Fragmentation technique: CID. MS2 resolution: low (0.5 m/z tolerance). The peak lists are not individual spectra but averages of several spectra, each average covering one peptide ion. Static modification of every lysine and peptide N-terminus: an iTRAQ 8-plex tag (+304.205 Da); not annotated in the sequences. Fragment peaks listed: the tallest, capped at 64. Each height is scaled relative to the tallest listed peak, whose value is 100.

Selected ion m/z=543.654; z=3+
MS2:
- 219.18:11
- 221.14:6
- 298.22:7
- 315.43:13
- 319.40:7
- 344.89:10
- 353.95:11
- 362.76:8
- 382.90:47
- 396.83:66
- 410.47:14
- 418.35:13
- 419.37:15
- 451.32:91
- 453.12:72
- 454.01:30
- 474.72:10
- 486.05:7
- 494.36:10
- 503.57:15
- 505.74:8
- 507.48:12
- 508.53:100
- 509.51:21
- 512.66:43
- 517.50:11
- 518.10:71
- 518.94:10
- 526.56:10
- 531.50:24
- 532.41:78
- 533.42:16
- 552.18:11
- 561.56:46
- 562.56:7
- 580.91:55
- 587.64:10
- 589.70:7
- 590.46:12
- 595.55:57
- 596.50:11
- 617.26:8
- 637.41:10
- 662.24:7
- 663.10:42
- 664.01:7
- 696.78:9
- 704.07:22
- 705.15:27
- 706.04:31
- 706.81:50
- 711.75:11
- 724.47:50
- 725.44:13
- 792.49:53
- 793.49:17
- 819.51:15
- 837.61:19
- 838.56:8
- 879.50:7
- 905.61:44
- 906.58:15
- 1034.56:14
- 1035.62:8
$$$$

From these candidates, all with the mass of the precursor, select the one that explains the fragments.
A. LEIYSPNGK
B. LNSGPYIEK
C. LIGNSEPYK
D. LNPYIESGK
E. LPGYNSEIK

The answer is LNPYIESGK, option D. The counts of b and y ions that match are 3 for A, 4 for B, 4 for C, 13 for D and 2 for E.

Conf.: 99%
Marked peaks:
ion	m/z
y(3)^2+	298.22
b(3)^2+	315.43
y(4)-H2O^2+	353.95
y(4)^2+	362.76
b(4)^2+	396.83
y(5)-H2O^2+	410.47
b(1)	418.35
y(5)^2+	419.37
y(1)	451.32
b(5)^2+	453.12
y(2)	508.53
y(2) M+1	509.51
b(6)^2+	518.10
b(2)	532.41
b(2) M+1	533.42
b(7)^2+	561.56
b(8)-H2O^2+	580.91
y(3)	595.55
y(3) M+1	596.50
y(4)	724.47
y(4) M+1	725.44
b(4)	792.49
b(4) M+1	793.49
y(5)-H2O	819.51
y(5)	837.61
y(5) M+1	838.56
b(5)	905.61
b(5) M+1	906.58
b(6)	1034.56
b(6) M+1	1035.62